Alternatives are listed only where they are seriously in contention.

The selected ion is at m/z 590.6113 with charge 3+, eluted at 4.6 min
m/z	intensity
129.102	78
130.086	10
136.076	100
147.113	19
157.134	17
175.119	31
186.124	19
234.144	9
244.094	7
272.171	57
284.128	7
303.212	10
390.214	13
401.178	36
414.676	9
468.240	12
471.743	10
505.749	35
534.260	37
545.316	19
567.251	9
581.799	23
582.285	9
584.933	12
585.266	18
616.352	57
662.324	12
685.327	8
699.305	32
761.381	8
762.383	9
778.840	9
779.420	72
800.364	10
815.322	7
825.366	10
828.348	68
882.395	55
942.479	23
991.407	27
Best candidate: REDPSNEYYANQKR (99%)
Elemental formula: C74H112N24O27 | Calculated mass: 1768.8129 Da | Mass error: -0.5 ppm | Intensity explained: 57% | Cleavages seen: 9 of 13 | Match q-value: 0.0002 | Stretches of unproven order: R1-D3, P4-S5, N11-Q12
Peaks accounted for:
129.102	78	?
130.086	10	?
136.076	100	imm. Y
147.113	19	?
157.134	17	?
175.119	31	y1
186.124	19	?
234.144	9	?
244.094	7	internal NE
272.171	57	?
284.128	7	b5-H2O^2+
303.212	10	y2
390.214	13	y6^2+
401.178	36	b3
414.676	9	b7^2+
468.240	12	?
471.743	10	y7^2+
505.749	35	?
534.260	37	?
545.316	19	y4
567.251	9	b5-H2O
581.799	23	?
582.285	9	?
584.933	12	precursor-NH3^3+
585.266	18	b5
616.352	57	y5
662.324	12	?
685.327	8	y11^2+
699.305	32	b6
761.381	8	?
762.383	9	y6-NH3
778.840	9	?
779.420	72	y6
800.364	10	?
815.322	7	?
825.366	10	?
828.348	68	b7
882.395	55	?
942.479	23	y7
991.407	27	b8

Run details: The enzyme used for digestion was trypsin. Ion dissociation was performed by HCD.